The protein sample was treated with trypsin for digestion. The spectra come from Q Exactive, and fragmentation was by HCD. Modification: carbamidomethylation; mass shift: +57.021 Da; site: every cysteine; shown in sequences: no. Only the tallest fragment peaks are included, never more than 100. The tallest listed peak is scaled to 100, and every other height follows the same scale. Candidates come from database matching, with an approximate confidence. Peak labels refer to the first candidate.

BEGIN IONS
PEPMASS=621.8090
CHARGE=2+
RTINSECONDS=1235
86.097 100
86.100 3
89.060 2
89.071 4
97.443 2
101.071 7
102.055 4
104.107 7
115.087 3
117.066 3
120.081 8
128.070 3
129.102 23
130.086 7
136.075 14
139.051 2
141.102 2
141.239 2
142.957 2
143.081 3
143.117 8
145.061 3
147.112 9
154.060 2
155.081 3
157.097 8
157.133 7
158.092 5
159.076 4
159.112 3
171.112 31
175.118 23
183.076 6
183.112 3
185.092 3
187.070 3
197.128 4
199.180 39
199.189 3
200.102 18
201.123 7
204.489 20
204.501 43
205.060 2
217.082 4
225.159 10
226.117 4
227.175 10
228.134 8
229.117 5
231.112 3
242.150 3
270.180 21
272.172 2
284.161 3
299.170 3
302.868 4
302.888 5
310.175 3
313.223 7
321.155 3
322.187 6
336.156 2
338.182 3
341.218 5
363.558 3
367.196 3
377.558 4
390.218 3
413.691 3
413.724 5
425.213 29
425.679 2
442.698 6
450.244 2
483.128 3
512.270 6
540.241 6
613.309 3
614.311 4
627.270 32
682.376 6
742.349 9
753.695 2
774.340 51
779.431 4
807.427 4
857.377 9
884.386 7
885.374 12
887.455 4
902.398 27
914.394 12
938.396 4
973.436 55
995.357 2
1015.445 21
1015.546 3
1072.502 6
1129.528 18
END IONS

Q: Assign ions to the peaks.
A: 175.12 (y1) | 338.18 (y2) | 425.21 (y3) | 540.24 (y4) | 627.27 (y5) | 774.34 (y6) | 902.40 (y7) | 973.44 (y8) | 1072.50 (y9) | 1129.53 (y10) | 171.11 (b2) | 270.18 (b3) | 341.22 (b4) | 158.09 (y1-NH3) | 321.16 (y2-NH3) | 884.39 (y7-H2O) | 885.37 (y7-NH3) | 442.70 (y7-H2O++) | 143.12 (a2) | 313.22 (a4) | 129.10 (internal-GV-CO) | 157.10 (internal-GV) | 200.10 (internal-AQ) | 228.13 (internal-GVA) | 299.17 (internal-VAQ) | 86.10 (imm(L/I)) | 101.07 (imm(Q)) | 120.08 (imm(F)) | 136.08 (imm(Y))

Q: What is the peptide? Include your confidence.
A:
1) IGVAQFSDSYR [0.99]

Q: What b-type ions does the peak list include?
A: b2, b3 and b4.

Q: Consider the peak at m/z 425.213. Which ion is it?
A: The peak at m/z 425.213 is assigned to y3, which represents the last 3 residues (SYR), charge 1+.